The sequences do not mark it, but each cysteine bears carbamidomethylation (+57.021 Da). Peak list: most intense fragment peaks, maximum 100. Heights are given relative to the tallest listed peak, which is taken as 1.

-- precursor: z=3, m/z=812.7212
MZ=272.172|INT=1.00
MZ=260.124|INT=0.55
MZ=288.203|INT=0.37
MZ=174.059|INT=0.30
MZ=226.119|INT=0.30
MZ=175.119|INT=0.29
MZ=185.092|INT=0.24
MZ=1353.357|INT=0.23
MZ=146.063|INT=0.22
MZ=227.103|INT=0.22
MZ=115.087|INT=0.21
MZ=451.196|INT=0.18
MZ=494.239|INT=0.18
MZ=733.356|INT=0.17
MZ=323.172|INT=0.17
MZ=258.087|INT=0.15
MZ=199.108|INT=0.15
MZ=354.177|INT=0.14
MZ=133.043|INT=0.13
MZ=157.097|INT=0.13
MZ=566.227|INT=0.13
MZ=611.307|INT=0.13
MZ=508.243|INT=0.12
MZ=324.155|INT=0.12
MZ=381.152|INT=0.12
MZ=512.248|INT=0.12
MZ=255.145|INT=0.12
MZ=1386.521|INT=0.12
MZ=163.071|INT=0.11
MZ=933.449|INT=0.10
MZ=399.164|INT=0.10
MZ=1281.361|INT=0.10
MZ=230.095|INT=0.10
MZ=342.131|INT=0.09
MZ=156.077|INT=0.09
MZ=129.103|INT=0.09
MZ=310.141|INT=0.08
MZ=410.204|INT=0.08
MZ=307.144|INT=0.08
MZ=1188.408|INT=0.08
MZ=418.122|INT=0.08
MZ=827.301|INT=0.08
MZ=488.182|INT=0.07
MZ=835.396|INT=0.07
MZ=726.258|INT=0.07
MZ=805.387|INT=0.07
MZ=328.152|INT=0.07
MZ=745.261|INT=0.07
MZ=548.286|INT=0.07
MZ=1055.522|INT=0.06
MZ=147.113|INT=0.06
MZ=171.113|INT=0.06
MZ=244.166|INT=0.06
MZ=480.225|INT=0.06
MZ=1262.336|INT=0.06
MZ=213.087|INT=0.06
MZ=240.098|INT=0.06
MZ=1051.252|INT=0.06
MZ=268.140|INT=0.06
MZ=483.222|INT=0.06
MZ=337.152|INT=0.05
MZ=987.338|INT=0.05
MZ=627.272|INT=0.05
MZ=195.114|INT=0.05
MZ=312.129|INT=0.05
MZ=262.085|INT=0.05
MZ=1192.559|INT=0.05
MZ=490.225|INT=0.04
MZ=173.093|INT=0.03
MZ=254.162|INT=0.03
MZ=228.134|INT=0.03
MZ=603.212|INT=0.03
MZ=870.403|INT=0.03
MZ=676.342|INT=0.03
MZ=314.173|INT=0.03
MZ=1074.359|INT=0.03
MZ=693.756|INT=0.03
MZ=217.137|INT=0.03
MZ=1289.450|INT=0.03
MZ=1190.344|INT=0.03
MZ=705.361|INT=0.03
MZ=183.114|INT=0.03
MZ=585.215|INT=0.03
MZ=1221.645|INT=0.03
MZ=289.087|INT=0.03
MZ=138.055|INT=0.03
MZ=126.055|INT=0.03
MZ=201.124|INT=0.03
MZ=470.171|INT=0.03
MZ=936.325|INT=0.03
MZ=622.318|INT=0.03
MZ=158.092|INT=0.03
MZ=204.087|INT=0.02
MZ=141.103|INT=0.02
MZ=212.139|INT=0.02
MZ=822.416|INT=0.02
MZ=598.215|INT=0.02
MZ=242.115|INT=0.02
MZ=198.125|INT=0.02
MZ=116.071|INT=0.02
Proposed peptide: SSHSLPPEPSPQPPQPQQEQPSG - fairly confident, 90%
Precursor mass error: +2.6 ppm
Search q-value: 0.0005
Protein: phosphoinositide 5-phosphatase (SYNJ1, A0ABI7XKP2)
Protein positions: 1278-1300
Species: Felis catus
Observed mass: 2435.142 Da
Fragment ions: 163.071 -> y_2 | 260.124 -> y_3 | 870.403 -> y_8 | 1192.559 -> y_11 | 312.129 -> b_3 | 399.164 -> b_4 | 512.248 -> b_5 | 835.396 -> b_8 | 242.115 -> y_3-H2O | 627.272 -> y_6-H2O | 381.152 -> b_4-H2O | 494.239 -> b_5-H2O

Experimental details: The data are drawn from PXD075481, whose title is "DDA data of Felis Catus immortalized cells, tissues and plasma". Sample: Felis catus. Digestion: trypsin. Instrument: Q Exactive HF (fragmentation by HCD).